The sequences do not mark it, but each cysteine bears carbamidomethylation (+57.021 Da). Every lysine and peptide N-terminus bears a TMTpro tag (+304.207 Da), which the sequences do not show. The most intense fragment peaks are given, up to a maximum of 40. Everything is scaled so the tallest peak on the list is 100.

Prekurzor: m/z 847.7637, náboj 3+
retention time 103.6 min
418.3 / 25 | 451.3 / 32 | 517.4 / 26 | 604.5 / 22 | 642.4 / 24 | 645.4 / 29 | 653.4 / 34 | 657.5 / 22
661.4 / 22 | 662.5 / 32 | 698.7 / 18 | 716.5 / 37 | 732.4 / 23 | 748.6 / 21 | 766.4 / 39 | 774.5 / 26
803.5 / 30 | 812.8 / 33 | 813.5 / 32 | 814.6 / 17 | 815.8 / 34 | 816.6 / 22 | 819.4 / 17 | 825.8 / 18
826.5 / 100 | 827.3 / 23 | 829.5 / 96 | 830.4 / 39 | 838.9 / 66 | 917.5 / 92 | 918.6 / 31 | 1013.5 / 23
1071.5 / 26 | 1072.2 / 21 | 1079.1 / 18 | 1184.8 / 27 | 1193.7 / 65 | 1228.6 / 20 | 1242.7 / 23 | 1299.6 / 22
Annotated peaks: 653.4 y5 | 766.4 y6 | 1228.6 y10 | 1299.6 y11 | 812.8 y14 2+ | 604.5 b3 | 732.4 b4 | 803.5 b5 | 917.5 b6 | 1242.7 b9 | 657.5 b10 2+ | 1013.5 b16 2+ | 1079.1 b17 2+ | 1193.7 b19 2+ | 1184.8 b19-H2O 2+ | 918.6 b6 isotope
Proposed peptide: SLVQANPEVAM[Oxidation]DSIIHMTQH
ID confidence: confident, 98%
Lower-ranked matches: -
Matched intensity: 39%
Bonds covered: 11 of 19
Observed mass: 2540.269 Da

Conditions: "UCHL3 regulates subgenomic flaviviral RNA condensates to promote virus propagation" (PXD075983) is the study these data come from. The specimen is from Homo sapiens. Sample details: strain: HEK293; material: streptavidin pulldown of cell lysate; extract: biotinylated proteins (BASU proximity labelling, streptavidin enrichment); mixed conditions: ZIKV sfRNA-BoxB or control RNA motif, Zika virus or mock infection. Protease used: trypsin. Acquisition details: instrument Q Exactive HF, fragmentation CID. The fragment scans are low resolution (about ±0.5 m/z).